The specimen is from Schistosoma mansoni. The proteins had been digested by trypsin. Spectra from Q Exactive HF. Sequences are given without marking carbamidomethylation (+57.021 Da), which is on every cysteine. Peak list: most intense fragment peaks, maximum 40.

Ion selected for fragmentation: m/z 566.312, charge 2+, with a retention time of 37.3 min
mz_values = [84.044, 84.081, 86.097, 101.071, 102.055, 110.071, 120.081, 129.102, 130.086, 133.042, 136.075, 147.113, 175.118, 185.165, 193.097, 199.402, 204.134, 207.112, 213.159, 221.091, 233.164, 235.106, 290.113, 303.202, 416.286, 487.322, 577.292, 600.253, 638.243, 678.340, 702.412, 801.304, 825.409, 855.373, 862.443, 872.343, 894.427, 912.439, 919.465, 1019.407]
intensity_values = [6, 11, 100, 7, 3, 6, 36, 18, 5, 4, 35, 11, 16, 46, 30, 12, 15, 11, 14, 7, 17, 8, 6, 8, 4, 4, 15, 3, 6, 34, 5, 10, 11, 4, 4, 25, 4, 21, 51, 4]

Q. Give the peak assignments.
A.
imm(K-NH3): 84.081
imm(L/I): 86.097
y1-H2O: 129.102
y1-NH3: 130.086
imm(C(cam)): 133.042
y1: 147.113
a2: 185.165
y2: 204.134
b2: 213.159
y3: 303.202
y4: 416.286
y5: 487.322
y7: 702.412
y8: 862.443
y9: 919.465

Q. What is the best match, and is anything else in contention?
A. VLGCNTALVGK
Probability correct: 99%
Likely interfering peptide: GYSFTTTAER [z=2] - y1 175.118, b2 221.091, y5 577.292, y6 678.340, y7 825.409, y8 912.439